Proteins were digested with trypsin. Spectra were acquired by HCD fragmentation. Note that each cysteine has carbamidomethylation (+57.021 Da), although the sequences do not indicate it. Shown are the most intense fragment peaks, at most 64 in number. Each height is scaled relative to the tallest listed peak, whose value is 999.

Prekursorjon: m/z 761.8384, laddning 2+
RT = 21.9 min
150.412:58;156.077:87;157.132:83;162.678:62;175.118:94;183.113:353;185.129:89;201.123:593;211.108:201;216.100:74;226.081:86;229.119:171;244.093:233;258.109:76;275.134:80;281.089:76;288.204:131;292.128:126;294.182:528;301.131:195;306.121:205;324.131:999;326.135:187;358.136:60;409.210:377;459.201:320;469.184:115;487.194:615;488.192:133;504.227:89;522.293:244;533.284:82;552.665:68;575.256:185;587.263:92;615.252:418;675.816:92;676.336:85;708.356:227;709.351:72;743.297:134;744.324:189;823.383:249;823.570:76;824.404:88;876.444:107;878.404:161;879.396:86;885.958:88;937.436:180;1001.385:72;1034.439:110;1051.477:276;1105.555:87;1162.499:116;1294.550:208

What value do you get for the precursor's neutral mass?
Take the m/z, subtract 1.00728, multiply what remains by 2, and you get 1521.662 Da.

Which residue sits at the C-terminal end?
Lysine (K)

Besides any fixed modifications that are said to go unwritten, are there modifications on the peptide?
None to report.

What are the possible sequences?
EVDQNNDGEIDFK - 0.99

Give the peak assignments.
201.123: a2+; 211.108: b2-H2O+; 229.119: b2+; 294.182: y2+; 326.135: b3-H2O+; 358.136: internal DQN; 409.210: y3+; 522.293: y4+; 708.356: y6+; 823.383: y7+; 937.436: y8+; 1001.385: b9+; 1034.439: y9-NH3+; 1051.477: y9+; 1162.499: y10-NH3+; 1294.550: y11+

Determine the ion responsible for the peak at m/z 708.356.
The m/z 708.356 peak is y6+, meaning the last 6 residues (GEIDFK), charge 1+.

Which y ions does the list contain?
y2, y3, y4, y6, y7, y8, y9 and y11.

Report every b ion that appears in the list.
b2 and b9.